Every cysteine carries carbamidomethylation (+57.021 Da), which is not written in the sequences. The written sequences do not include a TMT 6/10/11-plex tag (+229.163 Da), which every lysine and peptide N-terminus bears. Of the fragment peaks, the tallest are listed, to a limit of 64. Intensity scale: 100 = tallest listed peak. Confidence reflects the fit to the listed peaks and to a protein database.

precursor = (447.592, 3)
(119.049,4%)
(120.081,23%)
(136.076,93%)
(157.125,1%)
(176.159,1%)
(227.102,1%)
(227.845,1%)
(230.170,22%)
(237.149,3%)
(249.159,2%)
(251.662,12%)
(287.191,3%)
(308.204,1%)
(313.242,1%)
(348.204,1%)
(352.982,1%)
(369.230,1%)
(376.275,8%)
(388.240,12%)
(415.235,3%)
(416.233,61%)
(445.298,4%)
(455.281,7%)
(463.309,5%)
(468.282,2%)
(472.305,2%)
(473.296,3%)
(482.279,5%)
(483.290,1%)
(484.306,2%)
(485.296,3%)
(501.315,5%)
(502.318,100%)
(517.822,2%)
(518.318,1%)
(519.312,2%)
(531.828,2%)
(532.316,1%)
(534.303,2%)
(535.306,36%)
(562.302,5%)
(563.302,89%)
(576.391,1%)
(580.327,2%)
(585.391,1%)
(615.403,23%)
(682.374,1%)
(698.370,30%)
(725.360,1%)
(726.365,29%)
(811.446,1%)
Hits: {"GEFYIGS(-18.01)K": "moderate, 80%"}
Observed mass: 1339.754 Da
Peak annotations: 376.275 -> y1; 445.298 -> y2; 502.318 -> y3; 251.662 -> y3 2+; 615.403 -> y4; 308.204 -> y4 2+; 287.191 -> b1; 416.233 -> b2; 563.302 -> b3; 726.365 -> b4; 484.306 -> y3-H2O; 485.296 -> y3-NH3; 388.240 -> a2; 535.306 -> a3; 698.370 -> a4; 120.081 -> immonium F; 136.076 -> immonium Y; 230.170 -> intact tag

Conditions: Material from Homo sapiens was analysed. Conditions of this sample: material: vitreous humor. Digest: trypsin. Data were collected with HCD fragmentation on Orbitrap Exploris 480.